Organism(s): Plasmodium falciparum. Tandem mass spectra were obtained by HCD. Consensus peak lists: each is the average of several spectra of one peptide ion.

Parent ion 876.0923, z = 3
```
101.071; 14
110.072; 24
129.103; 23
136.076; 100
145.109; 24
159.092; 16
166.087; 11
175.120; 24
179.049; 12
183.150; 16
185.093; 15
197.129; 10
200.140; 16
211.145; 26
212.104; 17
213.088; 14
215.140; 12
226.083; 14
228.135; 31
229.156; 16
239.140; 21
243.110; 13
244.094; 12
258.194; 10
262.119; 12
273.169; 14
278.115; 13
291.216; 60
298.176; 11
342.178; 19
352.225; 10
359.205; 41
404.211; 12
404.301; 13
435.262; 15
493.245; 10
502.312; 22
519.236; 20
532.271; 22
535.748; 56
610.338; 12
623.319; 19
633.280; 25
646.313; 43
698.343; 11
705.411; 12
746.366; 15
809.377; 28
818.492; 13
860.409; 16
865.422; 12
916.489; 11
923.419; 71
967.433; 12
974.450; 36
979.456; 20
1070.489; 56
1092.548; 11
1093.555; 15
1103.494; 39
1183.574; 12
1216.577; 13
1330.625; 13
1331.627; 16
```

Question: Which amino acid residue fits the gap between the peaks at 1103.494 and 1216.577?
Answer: Gap 113.083: leucine or isoleucine (L/I), residue mass 113.084.

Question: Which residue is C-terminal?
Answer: Arginine, symbol R.

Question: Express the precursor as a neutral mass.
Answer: Neutral mass = 3 × (m/z − 1.00728) = 2625.255 Da.

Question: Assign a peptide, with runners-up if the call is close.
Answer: [iTRAQ4plex]-QMQNYNFLLNLENNLNC[Carbamidomethyl]PSR
Match probability: 99%

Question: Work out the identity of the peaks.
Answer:
y1	175.120
y3	359.205
y4	519.236
y5	633.280
y6	746.366
y7	860.409
y8	974.450
y9	1103.494
y10	1216.577
y11	1330.625
b1	273.169
b2	404.211
b3	532.271
b4	646.313
b5	809.377
b6	923.419
b7	1070.489
b8	1183.574
y3-NH3	342.178
internal-PS	185.093
internal-LN-CO	200.140
internal-EN-H2O	226.083
internal-LN	228.135
internal-QN	243.110
internal-EN	244.094
internal-NF	262.119
internal-NY	278.115
imm. Q	101.071
imm. Y	136.076
intact tag	145.109
y11 isotope	1331.627